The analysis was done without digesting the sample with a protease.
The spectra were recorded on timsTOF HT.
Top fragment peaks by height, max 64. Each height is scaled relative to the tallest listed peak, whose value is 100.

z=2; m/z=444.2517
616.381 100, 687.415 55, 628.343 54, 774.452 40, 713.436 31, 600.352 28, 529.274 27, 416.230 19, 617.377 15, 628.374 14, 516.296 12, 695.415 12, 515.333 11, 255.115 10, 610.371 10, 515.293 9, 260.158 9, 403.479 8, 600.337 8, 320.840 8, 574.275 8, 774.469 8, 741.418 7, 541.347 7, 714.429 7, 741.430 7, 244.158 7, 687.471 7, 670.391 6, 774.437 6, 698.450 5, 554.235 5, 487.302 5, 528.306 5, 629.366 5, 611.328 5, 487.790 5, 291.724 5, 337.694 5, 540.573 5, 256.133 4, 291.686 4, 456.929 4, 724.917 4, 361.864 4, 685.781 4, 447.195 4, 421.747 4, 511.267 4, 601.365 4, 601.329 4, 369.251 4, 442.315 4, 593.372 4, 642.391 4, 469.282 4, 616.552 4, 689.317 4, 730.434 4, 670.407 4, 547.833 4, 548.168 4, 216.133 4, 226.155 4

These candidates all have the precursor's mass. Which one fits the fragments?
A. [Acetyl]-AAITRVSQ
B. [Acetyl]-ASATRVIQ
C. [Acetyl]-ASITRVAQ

The answer is B, [Acetyl]-ASATRVIQ. The b and y ions that match come to 2 for A, 8 for B and 4 for C.

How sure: 99%
Matched peaks: y2 = 260.158 | y4 = 515.333 | y5 = 616.381 | y6 = 687.415 | y7 = 774.452 | b5 = 529.274 | b6 = 628.343 | b7 = 741.430 | y6-NH3 = 670.391 | b5-H2O = 511.267 | b5-H2O 2+ = 256.133 | a6 = 600.352 | a7 = 713.436 | internal-SATR = 416.230